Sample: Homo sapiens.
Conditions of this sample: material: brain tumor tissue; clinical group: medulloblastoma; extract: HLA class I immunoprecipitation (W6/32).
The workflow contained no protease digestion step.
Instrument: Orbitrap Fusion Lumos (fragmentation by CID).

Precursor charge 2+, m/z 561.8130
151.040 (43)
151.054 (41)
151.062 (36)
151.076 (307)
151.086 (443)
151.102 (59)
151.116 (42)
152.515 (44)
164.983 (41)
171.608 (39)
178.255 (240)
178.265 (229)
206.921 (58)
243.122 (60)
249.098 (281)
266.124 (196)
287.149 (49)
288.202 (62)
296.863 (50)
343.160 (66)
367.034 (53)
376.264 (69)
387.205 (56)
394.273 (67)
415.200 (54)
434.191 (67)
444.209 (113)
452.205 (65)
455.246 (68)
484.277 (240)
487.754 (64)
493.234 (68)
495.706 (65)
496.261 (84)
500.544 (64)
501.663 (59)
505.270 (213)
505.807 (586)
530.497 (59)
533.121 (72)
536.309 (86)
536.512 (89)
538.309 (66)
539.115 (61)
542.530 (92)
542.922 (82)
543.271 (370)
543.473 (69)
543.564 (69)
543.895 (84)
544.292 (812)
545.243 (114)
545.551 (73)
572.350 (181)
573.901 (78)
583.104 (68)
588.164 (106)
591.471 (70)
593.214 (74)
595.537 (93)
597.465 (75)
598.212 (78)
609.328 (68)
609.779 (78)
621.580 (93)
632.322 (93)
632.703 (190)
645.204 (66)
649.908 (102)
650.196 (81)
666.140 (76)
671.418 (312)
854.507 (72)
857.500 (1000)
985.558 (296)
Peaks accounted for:
y7	857.500
y6	671.418
y8	985.558
b2-17	249.098
b2	266.124
y5	572.350
b8^2+	496.261
b3-18	434.191
b3	452.205
b8-17^2+	487.754
y2	288.202
Shortlist:
1. HQWVNGIRI [almost certain, 99%]
PTMs: none; Monoisotopic mass: 1121.6094 Da; Bonds covered: 6 of 8; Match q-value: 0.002; Protein match: Ras-associated and pleckstrin homology domains-containing protein 1 (RAPH1, Q70E73); Protein positions: 494-502; Species: Homo sapiens; Precursor neutral mass: 1121.611 Da; Order taken from the database: N5-I7